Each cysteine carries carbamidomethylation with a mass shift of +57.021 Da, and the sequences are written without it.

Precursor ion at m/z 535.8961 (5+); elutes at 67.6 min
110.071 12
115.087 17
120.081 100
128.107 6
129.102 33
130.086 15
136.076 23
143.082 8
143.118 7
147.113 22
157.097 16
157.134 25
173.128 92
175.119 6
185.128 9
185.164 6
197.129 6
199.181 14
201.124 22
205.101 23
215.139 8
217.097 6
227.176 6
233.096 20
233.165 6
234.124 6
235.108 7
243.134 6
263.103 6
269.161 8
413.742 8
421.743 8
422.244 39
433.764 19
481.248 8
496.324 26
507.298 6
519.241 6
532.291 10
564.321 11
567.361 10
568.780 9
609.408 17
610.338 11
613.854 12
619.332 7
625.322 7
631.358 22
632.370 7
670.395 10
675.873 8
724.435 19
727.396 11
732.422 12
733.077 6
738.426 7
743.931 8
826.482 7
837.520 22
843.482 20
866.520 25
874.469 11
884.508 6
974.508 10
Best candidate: SLFDQGLKHYFIVNFPQRPGALK
Chance of being right: 90%
Chemical formula: C127H191N33O31; Monoisotopic mass: 2674.4384 Da; Bonds covered: 8 of 22; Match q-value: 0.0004; Observed mass: 2674.444 Da; Order not fixed by the main ion series: S1-L2, F3-Y10, P16-L22
Matched peaks:
  120.08 Imm-F
  173.13 a2
  129.10 y1-H2O
  157.13 internal AL-CO
  866.52 y8
  136.08 Imm-Y
  201.12 b2
  147.11 y1
  433.76 y8^2
  130.09 y1-NH3
  110.07 Imm-H
  613.85 y11^2
  564.32 y10^2
  670.40 y12^2
  532.29 precursor-H2O^5
  185.13 internal AL
  743.93 y13^2
  235.11 internal FD-CO
  263.10 internal FD
  507.30 y9^2

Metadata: Proteins were digested with trypsin. Spectra from Orbitrap Exploris 480, fragmentation method HCD.